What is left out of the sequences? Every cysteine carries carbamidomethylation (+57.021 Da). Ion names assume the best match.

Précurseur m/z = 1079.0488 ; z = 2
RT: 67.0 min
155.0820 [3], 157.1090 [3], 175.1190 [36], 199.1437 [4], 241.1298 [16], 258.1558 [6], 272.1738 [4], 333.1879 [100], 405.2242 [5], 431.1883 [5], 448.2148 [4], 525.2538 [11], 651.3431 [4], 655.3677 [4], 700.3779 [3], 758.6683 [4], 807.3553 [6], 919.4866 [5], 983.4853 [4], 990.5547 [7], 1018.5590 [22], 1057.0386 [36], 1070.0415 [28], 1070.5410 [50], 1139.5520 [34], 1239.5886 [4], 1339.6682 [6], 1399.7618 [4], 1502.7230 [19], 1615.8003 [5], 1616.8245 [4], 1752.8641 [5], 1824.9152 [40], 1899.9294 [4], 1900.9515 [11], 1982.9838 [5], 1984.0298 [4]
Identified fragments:
- y(1) +R, 175.1190
- y(3) +AS, 333.1879
- y(4) +D, 448.2148
- y(10), 1139.5520
- y(12) +TV, 1339.6682
- y(13) +Y, 1502.7230
- y(14) +L, 1615.8003
- y(15) +H, 1752.8641
- y(16) +F, 1899.9294
- b(2) +TR, 258.1558
- b(3) +F, 405.2242
- b(5) +HL, 655.3677
- b(7) +YT, 919.4866
- b(8) +V, 1018.5590
- b(12), 1399.7618
- b(12) 2+, 700.3779
- b(15) +FYD, 1824.9152
- b(17) +AS, 1982.9838
- y(1)-H2O, 157.1090
- y(4)-NH3, 431.1883
- b(2)-NH3, 241.1298
- b(4)-NH3, 525.2538
- b(17)-NH3 2+, 983.4853
- a(8), 990.5547
- precursor-H2O 2+, 1070.0415
- precursor-NH3 2+, 1070.5410
- int. PG, 155.0820
Best hit: TRFHLYTVPGQVFYDASR 99%
PTMs: none | Calculated monoisotopic mass: 2156.0803 Da | Share of listed intensity explained: 84% | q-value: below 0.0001 | Source protein: Mutual gliding-motility protein MglA (mglA, Q1DB04) | Residues: 72-89

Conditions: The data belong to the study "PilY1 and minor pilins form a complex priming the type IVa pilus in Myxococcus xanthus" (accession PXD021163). The material is from Myxococcus xanthus DK 1622. Recorded for this sample: strain: DK1622 derivative. The peptides come from proteins digested with trypsin. For these measurements the instrument was Q Exactive.